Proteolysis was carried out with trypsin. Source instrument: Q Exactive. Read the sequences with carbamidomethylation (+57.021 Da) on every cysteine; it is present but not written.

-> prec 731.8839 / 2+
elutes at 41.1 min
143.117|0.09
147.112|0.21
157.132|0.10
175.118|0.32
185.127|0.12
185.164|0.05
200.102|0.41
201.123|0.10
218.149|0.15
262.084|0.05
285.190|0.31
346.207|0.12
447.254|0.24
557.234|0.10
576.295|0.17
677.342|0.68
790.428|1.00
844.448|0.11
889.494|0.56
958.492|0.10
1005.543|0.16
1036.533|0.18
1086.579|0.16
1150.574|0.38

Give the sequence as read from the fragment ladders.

The neutral mass of the precursor (m/z 731.8839, 2+) is 1461.753 Da.

Take water plus a proton (19.018) as the start and read the y series from the C-terminus:
y1 147.112: +128.094 = K
y2 218.149: +71.037 = A
y(n) 346.207: +128.058 = tentatively Q, or A + G, order unknown
y(n) 447.254: +101.047 = T
y(n) 576.295: +129.041 = E
y(n) 677.342: +101.047 = T
y(n) 790.428: +113.086 = L/I
y(n) 889.494: +99.066 = V
y(n) 1036.533: +147.039 = M(+15.99)
y(n) 1150.574: +114.041 = N
What is left from the last y ion to MH+: 312.19 = perhaps R + R

From these steps alone: {312.19}NM[Oxidation]VLTET{128.058}AK. Read L as L or I.

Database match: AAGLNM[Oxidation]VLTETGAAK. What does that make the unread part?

AAGL accounts for the 312.19 gap (calc. 312.180).
GA accounts for the 128.058 gap (calc. 128.059).
Calculated mass 1461.750 Da; observed 1461.753 Da.

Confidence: very strong
Fragment matches:
790.428  y8
677.342  y7
889.494  y9
200.102  b3
1150.574  y11
447.254  y5
147.112  y1
1036.533  y10
576.295  y6
1086.579  y11-CH4SO
218.149  y2
346.207  y4
557.234  b6-NH3
201.123  y2-NH3
262.084  internal NM[Oxidation]